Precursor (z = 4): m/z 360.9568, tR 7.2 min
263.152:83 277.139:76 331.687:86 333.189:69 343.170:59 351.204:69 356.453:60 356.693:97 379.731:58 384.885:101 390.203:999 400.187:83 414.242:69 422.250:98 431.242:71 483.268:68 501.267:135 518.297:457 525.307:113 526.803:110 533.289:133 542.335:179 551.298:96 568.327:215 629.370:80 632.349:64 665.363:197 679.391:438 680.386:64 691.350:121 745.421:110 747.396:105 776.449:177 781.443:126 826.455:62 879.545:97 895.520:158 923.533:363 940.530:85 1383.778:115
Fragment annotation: y4 390.203, y5 518.297, y6 665.363, y6^2+ 333.189, b3 422.250, b4 551.298, b5 679.391, b6 776.449, b8^3+ 351.204, b9^3+ 384.885, y5-NH3 501.267, b2-NH3 277.139, b4-H2O 533.289, b5-NH3^2+ 331.687, parent-H2O^4+ 356.453, parent-NH3^4+ 356.693, int. RKE 414.242, int. RKEK 542.335, b5 iso1 680.386
Proposed peptides: {"HRKEKPFKTGRG": "confident"}
Chemical formula: C63H105N23O16; Theoretical neutral mass: 1439.8110 Da; Intensity explained: 61%; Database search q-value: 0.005; Taxon: Rattus norvegicus

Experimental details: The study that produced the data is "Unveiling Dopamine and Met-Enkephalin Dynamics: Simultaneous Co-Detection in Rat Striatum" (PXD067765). organism=Rattus norvegicus. Experimental condition: material: striatal slice releasate; extract: C18 microbead capture. No digest: the peptides were measured without adding a protease. Measured on timsTOF Pro 2.